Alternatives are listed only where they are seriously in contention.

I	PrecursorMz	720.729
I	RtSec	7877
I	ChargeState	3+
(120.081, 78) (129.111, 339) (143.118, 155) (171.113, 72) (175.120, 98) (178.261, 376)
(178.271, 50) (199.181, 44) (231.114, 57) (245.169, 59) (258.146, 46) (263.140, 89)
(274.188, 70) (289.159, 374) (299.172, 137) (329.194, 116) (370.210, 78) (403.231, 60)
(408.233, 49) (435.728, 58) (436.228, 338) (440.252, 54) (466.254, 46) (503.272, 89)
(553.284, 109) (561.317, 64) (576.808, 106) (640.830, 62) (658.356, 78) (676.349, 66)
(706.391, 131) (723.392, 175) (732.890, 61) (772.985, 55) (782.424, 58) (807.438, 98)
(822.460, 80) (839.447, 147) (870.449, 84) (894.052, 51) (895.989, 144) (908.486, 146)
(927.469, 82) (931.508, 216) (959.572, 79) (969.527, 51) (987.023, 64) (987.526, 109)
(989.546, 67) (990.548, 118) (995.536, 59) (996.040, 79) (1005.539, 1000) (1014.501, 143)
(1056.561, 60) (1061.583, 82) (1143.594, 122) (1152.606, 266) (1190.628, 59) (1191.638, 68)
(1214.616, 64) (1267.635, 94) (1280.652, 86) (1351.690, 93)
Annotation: y18^2+ at 931.508, y7 at 723.392, a2 at 143.118, y16^2+ at 839.447, y17^2+ at 895.989, b3 at 299.172, y11 at 1143.594, y3 at 329.194, y19-17^2+ M+1 at 987.526, y5 at 553.284, y1 at 175.120, y13 at 1351.690, y12 at 1280.652, y8 at 822.460, y19^2+ M+1 at 996.040, imm(F) at 120.081, b4 at 370.210, b2 at 171.113, y13^2+ at 676.349, y19-17^2+ at 987.023, y12^2+ at 640.830, y14^2+ at 732.890, y10 at 1056.561, y19^2+ at 995.536, y15^2+ at 782.424, y9 at 969.527, int(GIS) at 258.146, y4 at 466.254
Assignment: GLQALNVIAHSSFVGISHPGR
Match confidence: 99%
PTMs: none
Theoretical neutral mass: 2159.1600 Da
Cleavages seen: 17 of 20
From protein: exopolyphosphatase (ppx2, Q2KA41)
Order not shown by the fragments: G1-L2, G15-I16, P19-G20

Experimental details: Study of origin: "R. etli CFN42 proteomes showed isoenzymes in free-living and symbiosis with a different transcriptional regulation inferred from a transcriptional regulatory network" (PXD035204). Sample organism: Rhizobium etli CFN 42. Sample conditions: strain: CFN42; material: free-living cells; setting: free-living culture; time: 6 h growth; medium: minimal medium with ammonium chloride and succinate. The proteins underwent trypsin digestion. Spectra were acquired by HCD fragmentation; the instrument was LTQ.